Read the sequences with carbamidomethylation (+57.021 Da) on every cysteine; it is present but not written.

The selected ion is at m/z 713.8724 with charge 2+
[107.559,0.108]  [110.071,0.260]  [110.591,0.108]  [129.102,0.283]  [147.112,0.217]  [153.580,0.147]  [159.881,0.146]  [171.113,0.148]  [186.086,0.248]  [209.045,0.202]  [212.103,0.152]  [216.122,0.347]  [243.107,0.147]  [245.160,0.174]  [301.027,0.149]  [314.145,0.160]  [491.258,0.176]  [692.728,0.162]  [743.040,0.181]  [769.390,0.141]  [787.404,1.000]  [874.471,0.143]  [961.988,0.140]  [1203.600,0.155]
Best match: LGGQANVPGAAGTWK
Match confidence: 90%
Competing matches: -
Modifications: none
Theoretical neutral mass: 1425.7365 Da
Precursor mass error: -4.4 ppm
Bonds covered: 4 of 14
Protein: histidine kinase (NITMOv2_2703, A0A0K2GE31)
Location: 1111-1125
Organism: Nitrospira moscoviensis
Observed mass: 1425.730 Da
Order not shown by the fragments: L1-G2, G3-V7, P8-A11, G12-W14
Assignments: y8 at 787.404 | y1-H2O at 129.102 | y1 at 147.112 | y4 at 491.258 | internal QAN at 314.145 | b2 at 171.113 | internal GGQ at 243.107 | y8-H2O at 769.390

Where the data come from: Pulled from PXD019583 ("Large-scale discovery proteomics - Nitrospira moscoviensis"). Organism of origin: Nitrospira moscoviensis. Experimental condition: run type: fraction series; strain: M-1; genome: NZ_CP011801.1; material: cells; medium: NOB mineral salts medium with nitrite; setting: membrane bioreactor, steady state; extract: soluble protein fraction, high pH reversed-phase fractionated; fraction: high pH fraction 8. The protease here was trypsin. Recorded on Q Exactive.